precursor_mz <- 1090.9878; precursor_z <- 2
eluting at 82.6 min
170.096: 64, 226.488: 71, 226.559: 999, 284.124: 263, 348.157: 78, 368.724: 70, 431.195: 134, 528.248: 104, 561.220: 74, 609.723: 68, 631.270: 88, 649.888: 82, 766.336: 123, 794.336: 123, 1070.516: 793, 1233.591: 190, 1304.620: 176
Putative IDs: {"WMPGEFEAYPSTTGVYSMK": "tentative, 60%"}
Observed mass: 2179.961 Da
Labelled peaks: internal PGE 284.12, y3-NH3 348.16, internal PGEF 431.20, y4 528.25, internal PGEFEA 631.27, y10 1070.52, y11 1233.59, y12 1304.62

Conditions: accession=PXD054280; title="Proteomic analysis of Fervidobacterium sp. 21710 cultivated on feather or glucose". Enzyme used for proteolysis: trypsin. The spectra were recorded on Orbitrap Exploris 480.